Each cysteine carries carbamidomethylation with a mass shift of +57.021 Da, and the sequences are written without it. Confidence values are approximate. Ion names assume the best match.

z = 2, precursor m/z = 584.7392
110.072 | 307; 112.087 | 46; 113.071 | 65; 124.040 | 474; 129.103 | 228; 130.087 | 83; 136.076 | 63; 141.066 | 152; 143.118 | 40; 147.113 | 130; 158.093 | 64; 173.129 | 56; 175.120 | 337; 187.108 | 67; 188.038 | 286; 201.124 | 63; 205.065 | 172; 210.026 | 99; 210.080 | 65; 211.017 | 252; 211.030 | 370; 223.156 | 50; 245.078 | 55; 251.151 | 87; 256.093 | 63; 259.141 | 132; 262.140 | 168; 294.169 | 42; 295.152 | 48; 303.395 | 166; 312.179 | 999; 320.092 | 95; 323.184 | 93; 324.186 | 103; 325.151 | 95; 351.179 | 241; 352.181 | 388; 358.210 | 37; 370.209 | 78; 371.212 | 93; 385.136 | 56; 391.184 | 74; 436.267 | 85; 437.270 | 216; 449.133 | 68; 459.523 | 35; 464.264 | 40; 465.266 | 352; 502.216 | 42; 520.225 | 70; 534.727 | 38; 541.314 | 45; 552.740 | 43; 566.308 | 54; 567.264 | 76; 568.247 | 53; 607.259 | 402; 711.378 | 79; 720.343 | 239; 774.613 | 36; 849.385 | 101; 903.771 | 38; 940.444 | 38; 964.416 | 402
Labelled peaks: 129.103 = y1-H2O, 130.087 = y1-NH3, 141.066 = b2-CH4SO, 147.113 = y1, 205.065 = b2, 256.093 = b3-CH4SO, 262.140 = y2, 320.092 = b3, 385.136 = b4-CH4SO, 391.184 = y3, 449.133 = b4, 502.216 = y4-H2O, 520.225 = y4, 552.740 = p-CH4SO^2, 607.259 = y5, 720.343 = y6, 849.385 = y7, 964.416 = y8
Top candidate: GM[Oxidation]DELSEEDK
Est. probability: 99%
Next best: none
Mods: oxidation on M2; Formula: C45H73N11O23S; Explained intensity: 28%; Termini: one end was not made by the enzyme; Order not shown by the fragments: G1-M2

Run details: The sample was obtained from Drosophila melanogaster. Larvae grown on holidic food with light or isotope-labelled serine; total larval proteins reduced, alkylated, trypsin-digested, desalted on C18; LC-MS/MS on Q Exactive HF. Digestion: trypsin. Fragmented using HCD.